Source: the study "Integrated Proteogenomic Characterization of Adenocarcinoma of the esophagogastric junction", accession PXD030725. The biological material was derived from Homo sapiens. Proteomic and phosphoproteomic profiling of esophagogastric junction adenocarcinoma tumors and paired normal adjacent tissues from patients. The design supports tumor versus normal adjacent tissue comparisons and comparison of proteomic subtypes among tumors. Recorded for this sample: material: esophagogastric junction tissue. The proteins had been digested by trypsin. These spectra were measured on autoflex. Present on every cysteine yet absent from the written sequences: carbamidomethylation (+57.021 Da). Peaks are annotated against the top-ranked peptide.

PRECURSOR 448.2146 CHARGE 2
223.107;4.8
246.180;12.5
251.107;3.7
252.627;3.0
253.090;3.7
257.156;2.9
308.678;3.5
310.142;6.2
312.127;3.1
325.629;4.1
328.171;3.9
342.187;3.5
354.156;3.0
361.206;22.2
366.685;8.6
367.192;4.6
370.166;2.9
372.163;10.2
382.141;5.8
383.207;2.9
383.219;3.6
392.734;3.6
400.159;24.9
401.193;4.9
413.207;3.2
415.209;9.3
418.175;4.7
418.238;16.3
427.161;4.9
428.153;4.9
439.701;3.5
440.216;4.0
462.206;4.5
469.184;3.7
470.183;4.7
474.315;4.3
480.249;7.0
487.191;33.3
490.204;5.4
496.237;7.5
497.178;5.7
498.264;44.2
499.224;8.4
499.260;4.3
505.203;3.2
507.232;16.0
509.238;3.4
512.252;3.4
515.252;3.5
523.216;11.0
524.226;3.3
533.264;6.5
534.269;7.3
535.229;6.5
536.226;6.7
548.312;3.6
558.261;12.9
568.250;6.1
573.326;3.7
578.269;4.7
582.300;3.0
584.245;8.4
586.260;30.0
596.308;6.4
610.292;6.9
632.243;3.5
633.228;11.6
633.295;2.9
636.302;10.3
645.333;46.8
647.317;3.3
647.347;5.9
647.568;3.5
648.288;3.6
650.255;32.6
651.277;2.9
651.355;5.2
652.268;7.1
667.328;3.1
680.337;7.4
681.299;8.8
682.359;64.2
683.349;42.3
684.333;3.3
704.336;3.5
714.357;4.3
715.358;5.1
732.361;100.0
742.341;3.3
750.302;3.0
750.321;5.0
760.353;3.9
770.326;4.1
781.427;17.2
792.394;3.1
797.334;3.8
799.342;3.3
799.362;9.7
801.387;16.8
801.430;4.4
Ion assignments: y6 = 732.36 | y5 = 645.33 | y4 = 498.26 | internal-SFHD = 487.19 | b5 = 650.26 | internal-FHD = 400.16 | y3 = 361.21 | a4 = 507.23 | y2 = 246.18 | internal-SFH = 372.16 | y6^2 = 366.69 | internal-FHDV = 499.22 | y4-H2O = 480.25 | b4 = 535.23 | a2 = 223.11 | y6-H2O = 714.36 | b5^2 = 325.63 | precursor-NH3^2 = 439.70 | b5-H2O = 632.24 | internal-SFH-H2O = 354.16
Proposed peptide: YSFHDVK
Match confidence: 0.99
Formula: C42H58N10O12 | Calculated monoisotopic mass: 894.4236 Da | Explained intensity: 42% | Bonds covered: 5 of 6 | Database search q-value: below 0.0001 | Taxon: Homo sapiens | Observed mass: 894.415 Da | Order not fixed by the main ion series: V6-K7